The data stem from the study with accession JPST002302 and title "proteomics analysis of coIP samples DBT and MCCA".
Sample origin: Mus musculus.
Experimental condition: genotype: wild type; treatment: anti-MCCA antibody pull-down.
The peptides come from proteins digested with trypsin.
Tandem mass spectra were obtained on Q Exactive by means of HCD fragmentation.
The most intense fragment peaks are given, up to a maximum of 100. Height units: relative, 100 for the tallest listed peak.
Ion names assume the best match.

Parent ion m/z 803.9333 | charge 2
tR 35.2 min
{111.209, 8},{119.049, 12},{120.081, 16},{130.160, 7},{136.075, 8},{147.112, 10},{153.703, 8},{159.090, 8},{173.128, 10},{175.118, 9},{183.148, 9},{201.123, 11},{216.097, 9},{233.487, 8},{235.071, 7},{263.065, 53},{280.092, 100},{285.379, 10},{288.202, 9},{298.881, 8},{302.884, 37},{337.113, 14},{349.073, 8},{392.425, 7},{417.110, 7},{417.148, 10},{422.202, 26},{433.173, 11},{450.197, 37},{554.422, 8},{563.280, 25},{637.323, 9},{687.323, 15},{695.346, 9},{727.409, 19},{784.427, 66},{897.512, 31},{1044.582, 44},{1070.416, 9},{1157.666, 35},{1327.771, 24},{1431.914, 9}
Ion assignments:
| m/z | ion |
|---|---|
| 120.08 | immonium F |
| 175.12 | y1+ |
| 263.07 | b2-NH3+ |
| 280.09 | b2+ |
| 288.20 | y2+ |
| 337.11 | b3+ |
| 422.20 | a4+ |
| 433.17 | b4-NH3+ |
| 450.20 | b4+ |
| 563.28 | b5+ |
| 727.41 | y7+ |
| 784.43 | y8+ |
| 897.51 | y9+ |
| 1044.58 | y10+ |
| 1157.67 | y11+ |
| 1327.77 | y13+ |
Call: QEGIIFIGPPSSAIR with a sodium ion in place of a proton (+21.982 Da); the site is not settled
Match confidence: probable, 90%
Species: Mus musculus | Observed mass: 1605.852 Da